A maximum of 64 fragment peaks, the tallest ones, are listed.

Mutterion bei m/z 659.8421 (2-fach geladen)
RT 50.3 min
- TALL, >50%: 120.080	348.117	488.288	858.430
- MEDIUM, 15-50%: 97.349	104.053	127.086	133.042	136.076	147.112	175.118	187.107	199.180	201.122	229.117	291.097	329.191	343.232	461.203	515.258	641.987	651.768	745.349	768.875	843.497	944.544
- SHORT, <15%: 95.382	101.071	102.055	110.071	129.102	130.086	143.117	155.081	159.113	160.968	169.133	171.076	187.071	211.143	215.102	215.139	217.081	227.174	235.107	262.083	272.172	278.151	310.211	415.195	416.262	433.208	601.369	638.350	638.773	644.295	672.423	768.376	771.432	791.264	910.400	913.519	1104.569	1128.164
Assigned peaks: imm(E) at 102.055, imm(M) at 104.053, y1-H2O at 129.102, y1-NH3 at 130.086, imm(C(cam)) at 133.042, y1 at 147.112, a2 at 187.107, b2 at 215.102, y2 at 278.151, y4 at 488.288, y5 at 601.369, y7 at 843.497, y8 at 944.544, y9 at 1104.569
Ranked matches: {"DVC[+57.0215]TELLPLMK": 0.99}
Mods: carbamidomethylation on C3 | Chemical formula: C57H99N13O18S2 | Precursor mass error: +1.8 ppm | Explained intensity: 24% | Bonds covered: 7 of 10 | Precursor neutral mass: 1317.670 Da | Order not fixed by the main ion series: D1-V2, E5-L6, P8-L9

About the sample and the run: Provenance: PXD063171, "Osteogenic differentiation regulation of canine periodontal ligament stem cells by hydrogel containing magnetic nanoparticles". Organism of origin: Canis lupus lupus. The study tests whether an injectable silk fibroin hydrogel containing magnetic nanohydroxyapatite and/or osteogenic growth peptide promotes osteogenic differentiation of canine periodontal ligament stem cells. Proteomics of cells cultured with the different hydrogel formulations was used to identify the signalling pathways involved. The sample: material: periodontal ligament stem cells. Cleavage enzyme: trypsin. Recorded on Q Exactive.